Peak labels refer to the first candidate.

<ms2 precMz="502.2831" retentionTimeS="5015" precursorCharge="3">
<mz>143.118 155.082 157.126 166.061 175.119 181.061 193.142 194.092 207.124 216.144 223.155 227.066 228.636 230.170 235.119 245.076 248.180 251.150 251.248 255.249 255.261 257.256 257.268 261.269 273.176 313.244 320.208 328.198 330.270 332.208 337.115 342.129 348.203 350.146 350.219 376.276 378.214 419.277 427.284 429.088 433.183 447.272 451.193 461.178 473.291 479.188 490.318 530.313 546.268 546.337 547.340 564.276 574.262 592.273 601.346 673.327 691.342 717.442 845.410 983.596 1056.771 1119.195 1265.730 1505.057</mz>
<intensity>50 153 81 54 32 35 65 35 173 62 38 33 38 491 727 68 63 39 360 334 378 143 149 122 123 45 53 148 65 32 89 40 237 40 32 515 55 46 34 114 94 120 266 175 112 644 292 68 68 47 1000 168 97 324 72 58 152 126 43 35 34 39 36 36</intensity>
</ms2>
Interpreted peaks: 547.340 -> y3+, 479.188 -> b4+, 376.276 -> y1+, 230.170 -> cleaved tag, 592.273 -> b5+, 490.318 -> y2+, 451.193 -> a4+, 348.203 -> internal-PHI, 461.178 -> b4-H2O+, 564.276 -> a5+, 691.342 -> b6+, 717.442 -> y5+, 447.272 -> internal-PHIV, 473.291 -> y2-NH3+, 574.262 -> b5-H2O+, 601.346 -> internal-PHIVPG, 245.076 -> b2+, 530.313 -> y3-NH3+, 673.327 -> b6-H2O+, 845.410 -> b8+, 342.129 -> b3+, 350.146 -> internal-DPH, 227.066 -> b2-H2O+, 350.219 -> internal-HIV
Proposed peptide: EDPHIVPGIGNK(tmt), 99%
Formula: C64[13C]4H110N17[15N]O20
Monoisotopic mass: 1503.8248 Da
Mass error: +1.8 ppm
Explained intensity: 54%
Bond coverage: 10 of 11
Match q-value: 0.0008
Protein's organism: Cyprinodon variegatus

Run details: The biological source of the sample is Cyprinodon variegatus. Sample details: run type: fraction series; material: liver; sex: male; TMT mix: 5 ethinyl estradiol 100 ng/L pools and 5 solvent control (DMSO) pools; time: 7 days exposure. Proteins were digested with trypsin. MS instrument: LTQ Orbitrap Elite.